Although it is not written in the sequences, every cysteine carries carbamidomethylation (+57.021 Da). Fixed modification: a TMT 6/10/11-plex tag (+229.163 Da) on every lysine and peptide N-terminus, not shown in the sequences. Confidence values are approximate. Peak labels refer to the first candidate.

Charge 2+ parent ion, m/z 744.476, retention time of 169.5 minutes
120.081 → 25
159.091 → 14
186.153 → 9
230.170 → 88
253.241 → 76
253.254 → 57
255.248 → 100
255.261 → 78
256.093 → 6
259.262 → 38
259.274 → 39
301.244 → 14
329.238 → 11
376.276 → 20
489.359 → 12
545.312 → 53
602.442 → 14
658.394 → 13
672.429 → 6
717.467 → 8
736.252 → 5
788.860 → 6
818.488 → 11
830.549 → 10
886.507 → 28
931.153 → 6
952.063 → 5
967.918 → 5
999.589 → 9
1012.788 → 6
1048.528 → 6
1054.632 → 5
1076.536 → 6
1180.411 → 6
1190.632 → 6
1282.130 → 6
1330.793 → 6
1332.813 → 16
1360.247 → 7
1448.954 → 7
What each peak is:
376.276,y1 +K
489.359,y2 +I
602.442,y3 +I
717.467,y4 +D
830.549,y5 +I
329.238,b1 +V
545.312,b3 +TD
658.394,b4 +I
886.507,b6 +ID
999.589,b7 +I
301.244,a1
230.170,intact tag
Best hit: VTDIIDIIK
Estimated probability: 0.50
Other possibilities: VTDILDLLK 0.50

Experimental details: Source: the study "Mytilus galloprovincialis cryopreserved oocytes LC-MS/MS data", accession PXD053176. Taxonomy: Mytilus galloprovincialis. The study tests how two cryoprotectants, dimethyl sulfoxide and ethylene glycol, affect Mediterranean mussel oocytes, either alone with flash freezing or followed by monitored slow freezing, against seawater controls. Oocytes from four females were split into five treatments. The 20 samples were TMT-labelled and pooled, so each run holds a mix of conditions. Conditions of this sample: material: oocytes; multiplexed conditions: seawater control, DMSO 1.5 M, ethylene glycol 1.5 M, each cryoprotectant with flash freezing or monitored slow freezing; fraction: 5. The sample was digested using trypsin. The instrument in this experiment was LTQ Orbitrap Elite.